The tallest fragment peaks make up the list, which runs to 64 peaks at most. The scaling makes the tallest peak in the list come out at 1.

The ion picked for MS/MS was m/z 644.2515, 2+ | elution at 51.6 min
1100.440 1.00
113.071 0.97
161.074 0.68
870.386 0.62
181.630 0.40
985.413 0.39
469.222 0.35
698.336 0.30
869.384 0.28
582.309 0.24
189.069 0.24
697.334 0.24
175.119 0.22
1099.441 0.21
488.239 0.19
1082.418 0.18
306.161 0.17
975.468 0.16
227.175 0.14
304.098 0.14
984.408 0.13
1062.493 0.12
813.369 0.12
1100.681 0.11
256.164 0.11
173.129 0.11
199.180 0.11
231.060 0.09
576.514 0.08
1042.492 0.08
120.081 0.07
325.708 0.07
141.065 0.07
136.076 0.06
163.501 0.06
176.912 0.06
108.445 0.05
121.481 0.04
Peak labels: [(175.119, "y1"), (306.161, "y2"), (469.222, "y3"), (582.309, "y4"), (697.334, "y5"), (869.384, "y7"), (984.408, "y8"), (1099.441, "y9"), (189.069, "b2"), (304.098, "b3"), (1082.418, "y9-NH3"), (161.074, "a2"), (136.076, "imm(Y)")]
Likeliest peptide: GMDDGDDIYMR (confident, 99%)
Modifications: none; Formula: C51H78N14O21S2; Calculated monoisotopic mass: 1286.4907 Da; Precursor error: -1.8 ppm; Share of listed intensity explained: 36%; Termini: one end was not made by the enzyme; Order not fixed by the main ion series: G1-M2, G5-D6

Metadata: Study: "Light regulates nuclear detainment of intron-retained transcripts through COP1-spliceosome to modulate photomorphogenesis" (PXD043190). Organism(s): Arabidopsis thaliana. Experimental condition: genotype: DCS1 overexpression (YFP tag); treatment: immunoprecipitation bait DCS1 (YFP tag). Proteolysis was carried out with trypsin. Precursors were fragmented using HCD; instrument: Orbitrap Fusion.